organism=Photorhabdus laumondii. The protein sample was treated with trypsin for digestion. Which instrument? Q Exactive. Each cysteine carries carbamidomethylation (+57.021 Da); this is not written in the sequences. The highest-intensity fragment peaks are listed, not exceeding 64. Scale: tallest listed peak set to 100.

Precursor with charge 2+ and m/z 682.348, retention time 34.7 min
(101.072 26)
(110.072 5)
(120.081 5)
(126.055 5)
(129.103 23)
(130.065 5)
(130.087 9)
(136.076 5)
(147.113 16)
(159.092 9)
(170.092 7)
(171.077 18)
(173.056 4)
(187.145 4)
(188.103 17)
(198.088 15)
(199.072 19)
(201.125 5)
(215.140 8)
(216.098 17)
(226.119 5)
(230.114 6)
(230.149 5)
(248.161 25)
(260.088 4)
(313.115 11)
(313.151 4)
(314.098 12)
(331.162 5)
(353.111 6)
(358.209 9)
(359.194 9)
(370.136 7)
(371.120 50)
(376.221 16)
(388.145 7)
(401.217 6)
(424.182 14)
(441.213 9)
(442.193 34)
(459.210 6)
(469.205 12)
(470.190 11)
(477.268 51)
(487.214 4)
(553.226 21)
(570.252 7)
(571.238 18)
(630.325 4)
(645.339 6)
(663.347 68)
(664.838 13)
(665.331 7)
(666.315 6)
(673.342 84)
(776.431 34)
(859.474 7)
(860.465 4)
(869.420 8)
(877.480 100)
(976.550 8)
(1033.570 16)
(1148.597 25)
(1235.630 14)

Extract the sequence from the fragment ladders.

The precursor is at m/z 682.348, its charge is 2+, and its neutral mass is 1362.681 Da.

The y ions, taken from the C-terminus, build up from water plus a proton (19.018):
y1 147.113: +128.095 = K
y2 248.161: +101.048 = T
y3 376.221: +128.060 = Q
y4 477.268: +101.047 = T
y5 663.347: +186.079 = W
y6 776.431: +113.084 = L/I
y7 877.480: +101.049 = T
y8 976.550: +99.070 = V
y9 1033.570: +57.020 = G
y10 1148.597: +115.027 = D
y11 1235.630: +87.033 = S
Gap between the last y ion and the whole peptide (MH+): 128.06 = Q

b ladder (N-terminus first), start = proton (1.007):
b2 216.098: +215.091 = possibly N + T, or Q + S (order not shown)
b4 388.145: +172.047 = possibly D + G (order not shown)
b5 487.214: +99.069 = V

The matched sequence, QSDGVTLWTQTK, has a theoretical mass of 1362.678 Da. The ladders do not distinguish L from I.

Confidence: 99%
Ion assignments:
101.072  a1
129.103  y1-H2O
130.087  y1-NH3
147.113  y1
159.092  immonium W
173.056  int(DG)
187.145  int(TL-CO)
188.103  a2
198.088  b2-H2O
199.072  b2-NH3
201.125  int(VT)
215.140  int(TL)
216.098  b2
230.114  int(TQ)
230.149  y2-H2O
248.161  y2
260.088  int(SDG)
313.115  b3-H2O
313.151  int(TQT-H2O)
314.098  b3-NH3
331.162  int(TQT)
358.209  y3-H2O
359.194  y3-NH3
370.136  b4-H2O
371.120  b4-NH3
376.221  y3
388.145  b4
401.217  int(TLW)
469.205  b5-H2O
470.190  b5-NH3
477.268  y4
487.214  b5
570.252  b6-H2O
571.238  b6-NH3
645.339  y5-H2O
663.347  y5
673.342  precursor-H2O^2
776.431  y6
859.474  y7-H2O
860.465  y7-H2O iso1
869.420  b8-H2O
877.480  y7
976.550  y8
1033.570  y9
1148.597  y10
1235.630  y11